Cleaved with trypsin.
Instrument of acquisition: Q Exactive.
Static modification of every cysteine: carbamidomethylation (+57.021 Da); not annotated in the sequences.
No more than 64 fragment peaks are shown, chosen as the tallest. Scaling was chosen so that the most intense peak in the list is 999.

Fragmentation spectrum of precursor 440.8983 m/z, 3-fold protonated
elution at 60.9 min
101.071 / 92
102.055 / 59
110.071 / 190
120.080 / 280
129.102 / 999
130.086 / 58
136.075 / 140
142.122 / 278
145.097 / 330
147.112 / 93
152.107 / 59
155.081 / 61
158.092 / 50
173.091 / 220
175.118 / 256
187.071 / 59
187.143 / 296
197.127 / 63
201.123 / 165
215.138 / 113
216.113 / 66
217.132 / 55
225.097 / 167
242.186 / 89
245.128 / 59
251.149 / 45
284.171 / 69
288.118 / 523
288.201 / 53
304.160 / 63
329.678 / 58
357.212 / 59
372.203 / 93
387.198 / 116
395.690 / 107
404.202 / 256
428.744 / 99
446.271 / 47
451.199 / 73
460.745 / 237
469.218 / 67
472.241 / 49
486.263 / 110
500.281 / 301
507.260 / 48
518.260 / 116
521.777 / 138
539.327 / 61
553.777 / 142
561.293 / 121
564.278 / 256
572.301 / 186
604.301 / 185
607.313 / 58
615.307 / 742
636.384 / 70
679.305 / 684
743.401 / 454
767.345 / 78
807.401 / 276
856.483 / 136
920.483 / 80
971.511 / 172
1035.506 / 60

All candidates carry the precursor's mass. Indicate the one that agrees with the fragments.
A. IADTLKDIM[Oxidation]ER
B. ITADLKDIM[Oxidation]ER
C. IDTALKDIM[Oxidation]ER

The answer is B.

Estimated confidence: firm, 99%
Fragment ions: y1 175.118; y2 304.160; y3 451.199; y4 564.278; y5 679.305; y6 807.401; y6^2 404.202; y7 920.483; y7^2 460.745; y8 1035.506; y8^2 518.260; y9^2 553.777; y10^2 604.301; b2 215.138; y1-NH3 158.092; y3-CH4SO 387.198; y4-CH4SO 500.281; y5-CH4SO 615.307; y6-CH4SO 743.401; y6-CH4SO^2 372.203; y6-NH3^2 395.690; y7-CH4SO 856.483; y7-CH4SO^2 428.744; y8-CH4SO 971.511; y8-CH4SO^2 486.263; y9-CH4SO^2 521.777; y10-CH4SO^2 572.301; b2-H2O 197.127; a2 187.143; internal-TAD 288.118; internal-DLK 357.212; internal-DLKD 472.241; E immonium 102.055